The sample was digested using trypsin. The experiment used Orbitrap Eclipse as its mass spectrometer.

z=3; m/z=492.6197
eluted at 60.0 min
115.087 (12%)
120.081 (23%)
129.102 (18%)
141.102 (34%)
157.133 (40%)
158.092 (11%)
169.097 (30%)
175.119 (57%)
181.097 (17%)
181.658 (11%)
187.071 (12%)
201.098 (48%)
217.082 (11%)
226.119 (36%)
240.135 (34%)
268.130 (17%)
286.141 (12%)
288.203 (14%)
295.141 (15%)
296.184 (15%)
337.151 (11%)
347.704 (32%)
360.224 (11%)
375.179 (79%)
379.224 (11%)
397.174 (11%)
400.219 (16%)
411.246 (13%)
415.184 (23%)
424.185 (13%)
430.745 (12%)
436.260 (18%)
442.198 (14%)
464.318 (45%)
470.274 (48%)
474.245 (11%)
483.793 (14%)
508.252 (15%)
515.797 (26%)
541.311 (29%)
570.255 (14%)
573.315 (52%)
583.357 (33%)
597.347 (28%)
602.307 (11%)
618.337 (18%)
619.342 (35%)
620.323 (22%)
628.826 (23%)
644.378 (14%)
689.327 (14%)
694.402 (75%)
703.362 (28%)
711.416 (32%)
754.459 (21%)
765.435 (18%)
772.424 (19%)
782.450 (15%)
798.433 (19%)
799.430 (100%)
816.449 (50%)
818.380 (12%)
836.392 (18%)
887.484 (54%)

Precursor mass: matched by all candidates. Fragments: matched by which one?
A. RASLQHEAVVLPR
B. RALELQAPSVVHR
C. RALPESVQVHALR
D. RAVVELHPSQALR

B

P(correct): 99%
Matched peaks:
mz,ion
175.119,y1
411.246,y3
597.347,y5
694.402,y6
347.704,y6^2
765.435,y7
470.274,b4
583.357,b5
711.416,b6
782.450,b7
158.092,y1-NH3
754.459,a7